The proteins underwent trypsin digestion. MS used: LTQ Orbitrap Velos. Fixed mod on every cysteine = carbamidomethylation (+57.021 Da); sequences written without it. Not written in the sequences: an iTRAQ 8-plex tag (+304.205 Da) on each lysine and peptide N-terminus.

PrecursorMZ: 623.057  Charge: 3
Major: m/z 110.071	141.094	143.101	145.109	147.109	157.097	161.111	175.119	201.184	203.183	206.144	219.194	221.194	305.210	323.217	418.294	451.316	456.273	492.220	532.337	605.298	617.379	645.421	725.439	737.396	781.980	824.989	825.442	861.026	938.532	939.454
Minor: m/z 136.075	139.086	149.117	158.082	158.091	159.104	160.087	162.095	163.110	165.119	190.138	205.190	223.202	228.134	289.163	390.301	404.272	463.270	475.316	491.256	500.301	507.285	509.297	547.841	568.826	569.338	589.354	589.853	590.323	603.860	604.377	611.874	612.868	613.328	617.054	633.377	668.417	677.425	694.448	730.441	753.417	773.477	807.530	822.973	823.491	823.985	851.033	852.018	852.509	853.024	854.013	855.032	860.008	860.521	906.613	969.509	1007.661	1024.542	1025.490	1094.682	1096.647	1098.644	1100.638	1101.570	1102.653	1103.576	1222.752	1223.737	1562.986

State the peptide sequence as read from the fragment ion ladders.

The precursor m/z of 623.057 at charge 3+ translates to a neutral mass of 1866.149 Da.

y ladder from the C-terminus, baseline water + proton = 19.018:
y1 175.119: +156.101 = R
y3 694.448: +519.329 = a gap that may be K(+304.21) + S (this step gives no order)
y4 807.530: +113.082 = L/I
y5 906.613: +99.083 = V
y6 1007.661: +101.048 = T
y7 1094.682: +87.021 = S
y8 1222.752: +128.070 = Q
Last y -> MH+ (whole peptide): 644.40 = residues not identified by this step

b-ion ladder, read starting at the N-terminus, from a single proton (1.007):
b1 418.294: +417.287 = L/I with the terminal +304.21
b2 532.337: +114.043 = N
b3 645.421: +113.084 = L/I
b4 773.477: +128.056 = Q
b5 860.521: +87.044 = S

Sequence with mass gaps: LNLQSTVL[519.329]R. Read L as L or I.

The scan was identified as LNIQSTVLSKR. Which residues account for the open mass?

519.329 = SK(itraq8) (calculated 519.332)
Its calculated mass is 1866.151 Da, and the precursor gives 1866.149.

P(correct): 0.99
Ion assignments:
158.091	y1-NH3
175.119	y1
305.210	cleaved tag
390.301	a1
404.272	y4²⁺
418.294	b1
532.337	b2
547.841	y7²⁺
611.874	y8²⁺
617.054	prec-H2O³⁺
617.379	prec-NH3³⁺
645.421	b3
668.417	y9²⁺
677.425	y3-NH3
694.448	y3
725.439	y10²⁺
773.477	b4
807.530	y4
860.521	b5
906.613	y5
1007.661	y6
1094.682	y7
1222.752	y8